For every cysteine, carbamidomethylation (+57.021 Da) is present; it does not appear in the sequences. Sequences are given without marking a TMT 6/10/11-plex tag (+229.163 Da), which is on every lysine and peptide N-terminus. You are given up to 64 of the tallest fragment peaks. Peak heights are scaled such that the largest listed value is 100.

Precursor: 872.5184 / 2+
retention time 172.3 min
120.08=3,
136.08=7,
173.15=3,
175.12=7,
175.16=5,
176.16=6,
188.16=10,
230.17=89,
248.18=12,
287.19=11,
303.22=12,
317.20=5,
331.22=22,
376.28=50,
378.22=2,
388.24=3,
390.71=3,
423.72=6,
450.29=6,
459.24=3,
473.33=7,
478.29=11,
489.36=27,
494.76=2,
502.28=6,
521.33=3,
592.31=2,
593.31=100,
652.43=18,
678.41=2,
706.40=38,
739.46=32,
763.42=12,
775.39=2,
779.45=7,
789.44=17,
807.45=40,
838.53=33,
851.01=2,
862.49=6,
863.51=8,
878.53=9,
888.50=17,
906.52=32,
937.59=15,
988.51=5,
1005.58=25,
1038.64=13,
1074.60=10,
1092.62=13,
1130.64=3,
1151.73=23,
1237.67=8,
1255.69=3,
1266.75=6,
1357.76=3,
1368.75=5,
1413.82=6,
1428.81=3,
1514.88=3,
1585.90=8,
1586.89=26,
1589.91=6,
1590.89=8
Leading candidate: TFDLTVVSYLK
Est. probability: 0.99
Elemental formula: C77[13C]8H136N14[15N]2O22
Monoisotopic mass: 1743.0224 Da
Cleavages seen: 10 of 10
From protein: Intermembrane lipid transfer protein VPS13C (VPS13C, Q709C8)
Position in protein: 950-960
Measured neutral mass: 1743.022 Da
What each peak is:
120.08 immonium F
136.08 immonium Y
230.17 tag ion
303.22 a1
331.22 b1
376.28 y1
450.29 a2
478.29 b2
489.36 y2
593.31 b3
652.43 y3
678.41 a4
706.40 b4
739.46 y4
779.45 a5
789.44 b5-H2O
807.45 b5
838.53 y5
863.51 prec-H2O++
878.53 a6
888.50 b6-H2O
906.52 b6
937.59 y6
1005.58 b7
1038.64 y7
1074.60 b8-H2O
1092.62 b8
1151.73 y8
1237.67 b9-H2O
1255.69 b9
1266.75 y9
1368.75 b10
1413.82 y10

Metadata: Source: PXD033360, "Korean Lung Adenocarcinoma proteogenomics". The material is from Homo sapiens. Sample conditions: material: lung tissue; clinical group: never-smoker lung adenocarcinoma without EGFR or ALK alteration; extract: tryptic peptides, high-pH reversed-phase fraction, global proteome; fraction: 23. Digestion of the proteins employed trypsin. Acquired on Q Exactive with HCD.